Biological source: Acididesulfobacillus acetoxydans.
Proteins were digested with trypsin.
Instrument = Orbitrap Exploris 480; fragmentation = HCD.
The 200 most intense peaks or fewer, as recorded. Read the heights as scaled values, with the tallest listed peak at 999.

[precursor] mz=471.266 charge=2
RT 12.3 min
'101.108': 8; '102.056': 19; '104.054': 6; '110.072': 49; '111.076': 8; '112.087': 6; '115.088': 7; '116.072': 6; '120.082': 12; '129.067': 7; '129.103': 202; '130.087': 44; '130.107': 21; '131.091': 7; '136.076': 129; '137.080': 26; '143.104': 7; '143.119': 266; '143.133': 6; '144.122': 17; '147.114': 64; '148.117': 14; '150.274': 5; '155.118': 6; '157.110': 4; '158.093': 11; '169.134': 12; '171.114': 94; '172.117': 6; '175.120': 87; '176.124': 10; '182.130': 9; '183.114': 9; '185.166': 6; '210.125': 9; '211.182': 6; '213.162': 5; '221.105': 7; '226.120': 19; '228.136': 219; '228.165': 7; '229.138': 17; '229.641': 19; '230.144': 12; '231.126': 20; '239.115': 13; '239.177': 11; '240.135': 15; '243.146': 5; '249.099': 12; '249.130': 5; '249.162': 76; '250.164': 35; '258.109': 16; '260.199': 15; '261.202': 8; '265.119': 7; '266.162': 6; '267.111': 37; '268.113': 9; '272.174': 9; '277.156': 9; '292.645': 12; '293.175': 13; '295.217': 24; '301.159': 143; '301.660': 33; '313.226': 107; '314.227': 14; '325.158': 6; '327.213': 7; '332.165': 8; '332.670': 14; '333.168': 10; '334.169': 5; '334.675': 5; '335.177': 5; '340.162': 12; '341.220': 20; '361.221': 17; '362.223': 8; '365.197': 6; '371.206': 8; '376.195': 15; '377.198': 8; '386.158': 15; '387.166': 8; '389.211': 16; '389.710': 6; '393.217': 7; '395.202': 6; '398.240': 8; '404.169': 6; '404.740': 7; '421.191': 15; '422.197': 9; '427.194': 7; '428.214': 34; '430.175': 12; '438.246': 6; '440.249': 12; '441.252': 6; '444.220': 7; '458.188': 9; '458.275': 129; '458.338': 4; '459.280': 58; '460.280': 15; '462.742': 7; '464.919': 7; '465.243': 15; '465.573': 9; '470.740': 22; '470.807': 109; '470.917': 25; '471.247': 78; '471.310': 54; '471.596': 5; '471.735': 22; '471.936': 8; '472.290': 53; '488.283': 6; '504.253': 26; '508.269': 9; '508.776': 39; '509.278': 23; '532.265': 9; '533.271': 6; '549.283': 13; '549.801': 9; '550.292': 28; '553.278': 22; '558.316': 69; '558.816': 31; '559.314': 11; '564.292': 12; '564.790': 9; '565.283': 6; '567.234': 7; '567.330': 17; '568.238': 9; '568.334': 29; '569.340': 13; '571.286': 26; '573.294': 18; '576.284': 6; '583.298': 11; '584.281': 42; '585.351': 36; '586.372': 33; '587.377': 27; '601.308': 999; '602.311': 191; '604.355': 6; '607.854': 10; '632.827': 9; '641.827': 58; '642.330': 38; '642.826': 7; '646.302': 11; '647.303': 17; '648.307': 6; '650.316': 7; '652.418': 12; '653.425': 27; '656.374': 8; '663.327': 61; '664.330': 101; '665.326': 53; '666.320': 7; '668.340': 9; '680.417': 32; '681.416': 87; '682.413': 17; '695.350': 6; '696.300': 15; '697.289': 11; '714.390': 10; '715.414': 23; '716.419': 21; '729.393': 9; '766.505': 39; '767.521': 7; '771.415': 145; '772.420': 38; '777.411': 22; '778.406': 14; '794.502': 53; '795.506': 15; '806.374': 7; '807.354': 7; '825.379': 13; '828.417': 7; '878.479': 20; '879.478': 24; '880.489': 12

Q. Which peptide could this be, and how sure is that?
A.
1. GLGIPQNSR: firm, 99%

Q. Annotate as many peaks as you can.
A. y5 = 601.308; a2 = 143.119; b3 = 228.136; y5+i = 602.311; y7 = 771.415; y5²⁺ = 301.159; a4 = 313.226; b2 = 171.114; y1 = 175.120; y5-NH3 = 584.281; y7+i = 772.420; y5²⁺+i = 301.660; y4 = 504.253; b4 = 341.220; internal PQ = 226.120; b3+i = 229.138; a2+i = 144.122; y3 = 376.195; a4+i = 314.227; y5-NH3²⁺ = 292.645; internal PQN = 340.162; y5-H2O = 583.298; y1-NH3 = 158.093; y6 = 714.390; y1+i = 176.124; b3-H2O = 210.125; y3+i = 377.198; internal PQNS = 427.194; b2+i = 172.117; imm(R-NH3) = 112.087; y1-H2O = 157.110
Looks chimeric with: KHEHYEKPSVR (3+), giving b2 = 266.162; y3 = 361.221; y4 = 458.275; b4 = 532.265; y5 = 586.372; y6 = 715.414; y7 = 878.479